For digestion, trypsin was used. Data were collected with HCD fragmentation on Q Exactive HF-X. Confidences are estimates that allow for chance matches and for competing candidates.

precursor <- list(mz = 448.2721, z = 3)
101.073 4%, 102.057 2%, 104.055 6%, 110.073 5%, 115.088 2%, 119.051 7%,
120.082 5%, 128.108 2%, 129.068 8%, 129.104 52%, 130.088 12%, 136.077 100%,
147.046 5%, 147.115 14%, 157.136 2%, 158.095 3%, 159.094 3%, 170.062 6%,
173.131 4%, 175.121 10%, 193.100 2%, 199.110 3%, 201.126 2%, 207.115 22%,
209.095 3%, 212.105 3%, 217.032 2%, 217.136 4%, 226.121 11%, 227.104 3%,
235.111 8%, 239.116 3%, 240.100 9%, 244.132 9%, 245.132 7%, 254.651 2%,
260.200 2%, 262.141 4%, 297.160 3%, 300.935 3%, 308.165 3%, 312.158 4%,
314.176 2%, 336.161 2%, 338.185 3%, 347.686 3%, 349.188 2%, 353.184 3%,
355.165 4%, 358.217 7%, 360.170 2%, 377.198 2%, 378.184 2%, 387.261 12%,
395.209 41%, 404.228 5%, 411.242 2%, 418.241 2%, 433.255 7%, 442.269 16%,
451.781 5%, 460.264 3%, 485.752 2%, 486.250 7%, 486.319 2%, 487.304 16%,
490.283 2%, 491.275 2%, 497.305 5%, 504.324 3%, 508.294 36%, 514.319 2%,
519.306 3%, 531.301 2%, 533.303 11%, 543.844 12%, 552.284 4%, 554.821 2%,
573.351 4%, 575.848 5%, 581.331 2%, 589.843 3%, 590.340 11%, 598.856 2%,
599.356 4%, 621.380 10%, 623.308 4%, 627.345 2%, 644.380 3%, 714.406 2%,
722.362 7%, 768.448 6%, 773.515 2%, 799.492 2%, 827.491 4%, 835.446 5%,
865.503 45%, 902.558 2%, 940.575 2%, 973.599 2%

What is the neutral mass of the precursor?
1341.794 Da = 3 × (m/z − 1.00728).

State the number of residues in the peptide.
11 residues.

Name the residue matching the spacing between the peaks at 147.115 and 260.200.
Difference 113.085, in line with leucine or isoleucine (L/I) (residue mass 113.084).

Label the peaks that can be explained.
y1 +K = 147.115, y2 +I = 260.200, y4 +PF = 504.324, y6 +LR = 773.515, y6^2+ = 387.261, y7 +E = 902.558, y7^2+ = 451.781, y8 +A = 973.599, y8^2+ = 487.304, y9^2+ +L = 543.844, b10^2+ = 598.856, y1-H2O = 129.104, y1-NH3 = 130.088, y10-NH3^2+ = 599.356, b2-H2O = 239.116, b2-NH3 = 240.100, b3-NH3 = 353.184, b5-H2O = 552.284, b7-H2O^2+ = 411.242, b8-NH3^2+ = 460.264, b9-H2O^2+ = 533.303, b10-H2O^2+ = 589.843, b10-NH3^2+ = 590.340, a1 = 101.073, precursor-H2O^3+ = 442.269, int. LAE = 314.176, int. PFI = 358.217, int. LRPF = 514.319, imm(E) = 102.057, imm(F) = 120.082

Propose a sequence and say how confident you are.
QQLAELRPFIK - firm, 99%
Looks chimeric with: YADKPFLLGYR (3+, m/z 448.25): y1 = 175.121, b2 = 235.111, y2 = 338.185, y3 = 395.209, y4 = 508.294, y5 = 621.380, b6 = 722.362, y6 = 768.448, b7 = 835.446, y7 = 865.503